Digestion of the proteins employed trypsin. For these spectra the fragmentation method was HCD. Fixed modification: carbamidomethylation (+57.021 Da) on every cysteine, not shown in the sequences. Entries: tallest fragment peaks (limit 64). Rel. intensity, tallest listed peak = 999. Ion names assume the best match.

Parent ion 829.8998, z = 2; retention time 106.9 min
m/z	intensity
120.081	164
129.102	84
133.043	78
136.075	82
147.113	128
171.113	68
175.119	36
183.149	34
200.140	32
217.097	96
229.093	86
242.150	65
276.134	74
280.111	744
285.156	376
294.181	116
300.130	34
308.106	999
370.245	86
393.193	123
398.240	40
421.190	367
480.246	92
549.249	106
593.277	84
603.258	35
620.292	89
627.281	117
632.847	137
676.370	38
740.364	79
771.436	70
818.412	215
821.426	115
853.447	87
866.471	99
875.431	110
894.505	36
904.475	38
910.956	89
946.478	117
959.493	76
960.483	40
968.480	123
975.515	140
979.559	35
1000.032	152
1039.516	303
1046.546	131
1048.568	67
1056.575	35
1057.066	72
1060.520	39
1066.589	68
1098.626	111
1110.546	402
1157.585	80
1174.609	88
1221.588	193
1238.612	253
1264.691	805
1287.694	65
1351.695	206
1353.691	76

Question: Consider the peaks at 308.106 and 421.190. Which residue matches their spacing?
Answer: The difference is 113.084, which corresponds to leucine or isoleucine (L/I), residue mass 113.084.

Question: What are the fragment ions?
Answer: y1 +K = 147.113, y2 +F = 294.181, y4 +AD = 480.246, y5 +M[+15.9949] = 627.281, y6 +L = 740.364, y7 +L = 853.447, y8 +D = 968.480, y9 +A = 1039.516, y10 +A = 1110.546, y11 +Q = 1238.612, y12 +I = 1351.695, b2 +CF = 308.106, b3 +I = 421.190, b4 +Q = 549.249, b5 +A = 620.292, y1-H2O = 129.102, y6-CH4SO = 676.370, y8-CH4SO = 904.475, y9-CH4SO = 975.515, y10-CH4SO = 1046.546, y11-CH4SO = 1174.609, y11-NH3 = 1221.588, y12-CH4SO = 1287.694, b5-NH3 = 603.258, a1 = 133.043, a2 = 280.111, a3 = 393.193, int(IQ) = 242.150, immonium F = 120.081

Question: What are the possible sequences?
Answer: CFIQAADLLM[+15.9949]ADFK (prob. 99%)